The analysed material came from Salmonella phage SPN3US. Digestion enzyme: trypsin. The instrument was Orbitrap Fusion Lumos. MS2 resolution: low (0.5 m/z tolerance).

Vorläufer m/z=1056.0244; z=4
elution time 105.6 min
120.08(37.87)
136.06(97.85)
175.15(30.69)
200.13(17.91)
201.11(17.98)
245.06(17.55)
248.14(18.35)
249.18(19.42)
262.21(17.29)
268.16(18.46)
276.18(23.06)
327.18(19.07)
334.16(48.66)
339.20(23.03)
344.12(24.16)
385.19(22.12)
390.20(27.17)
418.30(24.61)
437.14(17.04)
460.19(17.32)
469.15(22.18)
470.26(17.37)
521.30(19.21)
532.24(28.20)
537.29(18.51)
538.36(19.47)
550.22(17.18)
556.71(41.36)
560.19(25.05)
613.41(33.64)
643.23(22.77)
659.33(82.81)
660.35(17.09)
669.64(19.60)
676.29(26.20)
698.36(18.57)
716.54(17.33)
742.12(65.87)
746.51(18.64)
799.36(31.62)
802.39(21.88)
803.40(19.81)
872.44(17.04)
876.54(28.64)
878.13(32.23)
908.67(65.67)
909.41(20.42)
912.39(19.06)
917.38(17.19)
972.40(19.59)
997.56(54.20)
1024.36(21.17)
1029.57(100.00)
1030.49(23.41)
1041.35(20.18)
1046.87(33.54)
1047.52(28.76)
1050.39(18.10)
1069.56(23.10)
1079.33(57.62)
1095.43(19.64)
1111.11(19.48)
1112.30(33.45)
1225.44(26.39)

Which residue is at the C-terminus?
The residue is arginine (R).

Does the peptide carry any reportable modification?
Yes, it has oxidation on M23.

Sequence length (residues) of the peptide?
38 amino acid residues.

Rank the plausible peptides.
QFGPFVSDYAILYGYSQQVNQAM[+15.9949]DSGLRPVVDSVNAIR
Probability: 99%

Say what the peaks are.
120.08 -> imm(F), 136.06 -> imm(Y), 175.15 -> y1, 248.14 -> a2, 276.18 -> b2, 437.14 -> y8^2, 556.71 -> b10^2, 560.19 -> b5-NH3, 613.41 -> y11^2 or b11^2, 659.33 -> y6, 660.35 -> y6 M+1, 676.29 -> b6, 698.36 -> y13^2, 742.12 -> y14^2, 878.13 -> b8, 908.67 -> y17^2, 972.40 -> y9, 1024.36 -> b9-NH3, 1029.57 -> y19^2, 1041.35 -> b9, 1069.56 -> y10, 1079.33 -> y20^2, 1095.43 -> b10-NH3, 1112.30 -> b10, 1225.44 -> b11 or y11

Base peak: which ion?
The signal at m/z 1029.57 corresponds to y19^2, namely the last 19 residues (NQAMDSGLRPVVDSVNAIR), charge 2+.

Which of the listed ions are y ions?
y1, y6, y8, y9, y10, y13, y14, y17, y19 and y20.